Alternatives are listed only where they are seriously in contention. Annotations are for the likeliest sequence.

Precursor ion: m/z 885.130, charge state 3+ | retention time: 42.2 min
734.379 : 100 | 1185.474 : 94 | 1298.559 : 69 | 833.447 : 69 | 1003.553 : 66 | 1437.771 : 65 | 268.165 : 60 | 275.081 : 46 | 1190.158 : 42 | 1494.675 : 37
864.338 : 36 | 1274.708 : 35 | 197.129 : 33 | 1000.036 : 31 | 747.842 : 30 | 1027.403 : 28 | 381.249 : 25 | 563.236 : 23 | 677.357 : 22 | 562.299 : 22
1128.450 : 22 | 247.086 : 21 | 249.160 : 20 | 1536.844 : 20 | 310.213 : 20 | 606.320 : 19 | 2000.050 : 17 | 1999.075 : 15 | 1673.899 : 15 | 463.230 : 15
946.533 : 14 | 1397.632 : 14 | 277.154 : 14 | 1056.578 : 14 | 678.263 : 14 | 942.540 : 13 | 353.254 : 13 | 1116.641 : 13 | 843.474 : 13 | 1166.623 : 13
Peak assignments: 606.32 -> y(5), 677.36 -> y(6) +A, 734.38 -> y(7) +G, 833.45 -> y(8) +V, 946.53 -> y(9) +I, 1003.55 -> y(10) +G, 1116.64 -> y(11) +L, 1274.71 -> y(13) +GT, 1437.77 -> y(14) +Y, 1536.84 -> y(15) +V, 1673.90 -> y(16) +H, 1999.08 -> y(19) +PID, 1000.04 -> y(19) 2+, 1056.58 -> y(20) 2+ +L, 1190.16 -> y(23) 2+ +PAV, 275.08 -> b(2) +(cam)-GC(cam), 247.09 -> a(2), 268.17 -> int. PAV, 310.21 -> int. VLP, 381.25 -> int. PAVL, 463.23 -> int. PIDH, 562.30 -> int. PIDHV
Matches:
1) (cam)-GC(cam)PAVLPIDHVYGTLGIVGATTTQR [75%]
2) anything else [25%]

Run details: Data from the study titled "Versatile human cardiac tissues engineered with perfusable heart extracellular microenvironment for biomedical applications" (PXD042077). Derived from Sus scrofa domesticus. Experimental condition: material: decellularized heart extracellular matrix hydrogel. The proteins were cleaved with trypsin. Spectra from Q Exactive HF, fragmentation method HCD.